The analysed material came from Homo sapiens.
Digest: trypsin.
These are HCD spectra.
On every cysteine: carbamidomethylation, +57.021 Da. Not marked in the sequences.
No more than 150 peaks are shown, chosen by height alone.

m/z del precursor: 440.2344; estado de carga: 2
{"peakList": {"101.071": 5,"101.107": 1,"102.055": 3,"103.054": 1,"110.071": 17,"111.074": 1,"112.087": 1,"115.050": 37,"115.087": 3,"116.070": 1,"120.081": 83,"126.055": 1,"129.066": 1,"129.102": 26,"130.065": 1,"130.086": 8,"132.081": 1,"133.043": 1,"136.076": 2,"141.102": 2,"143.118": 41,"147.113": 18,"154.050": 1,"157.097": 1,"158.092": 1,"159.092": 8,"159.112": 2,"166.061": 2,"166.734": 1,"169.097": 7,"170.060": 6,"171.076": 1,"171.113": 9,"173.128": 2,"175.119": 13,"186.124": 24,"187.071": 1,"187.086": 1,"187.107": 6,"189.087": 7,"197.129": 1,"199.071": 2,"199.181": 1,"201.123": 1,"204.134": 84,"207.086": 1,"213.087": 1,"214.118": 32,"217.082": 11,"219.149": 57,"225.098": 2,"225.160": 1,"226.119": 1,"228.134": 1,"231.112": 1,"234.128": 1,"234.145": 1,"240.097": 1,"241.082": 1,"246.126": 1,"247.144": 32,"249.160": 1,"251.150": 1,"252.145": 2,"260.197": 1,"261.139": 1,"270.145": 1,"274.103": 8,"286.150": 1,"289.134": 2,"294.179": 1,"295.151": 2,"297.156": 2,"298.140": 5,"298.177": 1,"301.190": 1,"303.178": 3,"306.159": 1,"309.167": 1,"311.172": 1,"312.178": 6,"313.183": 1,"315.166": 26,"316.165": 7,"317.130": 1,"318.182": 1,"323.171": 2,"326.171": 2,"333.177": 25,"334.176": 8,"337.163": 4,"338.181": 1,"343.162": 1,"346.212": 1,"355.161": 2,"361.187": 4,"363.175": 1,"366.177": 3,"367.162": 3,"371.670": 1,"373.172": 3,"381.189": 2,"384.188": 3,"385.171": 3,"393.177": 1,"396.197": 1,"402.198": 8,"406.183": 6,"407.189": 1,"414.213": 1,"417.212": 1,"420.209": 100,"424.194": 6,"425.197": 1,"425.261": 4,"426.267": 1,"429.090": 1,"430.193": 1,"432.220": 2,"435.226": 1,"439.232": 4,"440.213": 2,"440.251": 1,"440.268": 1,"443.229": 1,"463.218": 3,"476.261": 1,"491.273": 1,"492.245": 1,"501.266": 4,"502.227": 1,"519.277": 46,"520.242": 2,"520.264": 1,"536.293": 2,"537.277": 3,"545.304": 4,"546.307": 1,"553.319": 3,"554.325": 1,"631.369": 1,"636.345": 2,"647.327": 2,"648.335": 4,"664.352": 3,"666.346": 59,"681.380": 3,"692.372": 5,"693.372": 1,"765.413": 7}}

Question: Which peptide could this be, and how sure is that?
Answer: [Carbamyl]-AVFVSEGK (confident)

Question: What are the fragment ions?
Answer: 101.11 = imm K, 102.06 = imm E, 115.05 = b1, 120.08 = imm F, 129.10 = y1-H2O, 130.09 = y1-NH3, 147.11 = y1, 186.12 = a2, 187.07 = int(EG), 187.11 = y2-NH3, 189.09 = int(SE-CO), 199.07 = int(SE-H2O), 204.13 = y2, 214.12 = b2, 217.08 = int(SE), 219.15 = int(VF-CO), 247.14 = int(VF), 274.10 = int(SEG), 315.17 = y3-H2O, 316.17 = int(FVS-H2O), 333.18 = y3, 334.18 = int(FVS), 346.21 = int(VFV), 361.19 = b3, 373.17 = int(VSEG), 402.20 = y4-H2O, 420.21 = y4, 463.22 = int(FVSE), 501.27 = y5-H2O, 519.28 = y5, 648.34 = y6-H2O, 666.35 = y6, 765.41 = y7

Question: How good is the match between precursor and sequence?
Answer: The error is +5.1 ppm relative to the theoretical m/z of 440.2322.

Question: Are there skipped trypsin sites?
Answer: The peptide contains none.